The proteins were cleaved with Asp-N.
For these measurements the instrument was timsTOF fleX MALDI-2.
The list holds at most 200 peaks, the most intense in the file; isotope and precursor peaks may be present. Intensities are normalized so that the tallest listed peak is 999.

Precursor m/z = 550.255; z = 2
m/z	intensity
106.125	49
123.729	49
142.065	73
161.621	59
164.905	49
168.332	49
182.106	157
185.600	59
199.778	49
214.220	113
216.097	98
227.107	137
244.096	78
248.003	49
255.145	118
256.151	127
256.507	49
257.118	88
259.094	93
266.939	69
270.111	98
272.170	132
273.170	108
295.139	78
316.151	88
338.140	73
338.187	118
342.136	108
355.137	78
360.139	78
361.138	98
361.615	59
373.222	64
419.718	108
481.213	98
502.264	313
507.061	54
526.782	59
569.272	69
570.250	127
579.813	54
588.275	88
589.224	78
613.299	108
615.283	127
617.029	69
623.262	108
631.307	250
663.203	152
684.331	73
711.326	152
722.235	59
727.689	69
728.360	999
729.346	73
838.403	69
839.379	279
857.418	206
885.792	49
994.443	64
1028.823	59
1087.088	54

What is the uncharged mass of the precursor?
The neutral mass is 1098.495 Da, from (m/z − 1.00728) × 2.

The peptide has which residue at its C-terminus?
Arginine, written R.

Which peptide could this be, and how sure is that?
* DGAQPEETPR, probability 0.99

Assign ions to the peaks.
216.097 [a3+], 244.096 [b3+], 255.145 [y2-NH3+], 259.094 [EE internal], 272.170 [y2+], 316.151 [y5++], 360.139 [EET internal], 373.222 [y3+], 502.264 [y4+], 613.299 [y5-H2O+], 631.307 [y5+], 711.326 [y6-NH3+], 728.360 [y6+], 838.403 [y7-H2O+], 839.379 [y7-NH3+]

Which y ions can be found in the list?
y2, y3, y4, y5 and y6.

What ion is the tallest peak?
At m/z 728.360 the ion is y6+, which denotes the last 6 residues (PEETPR), charge 1+.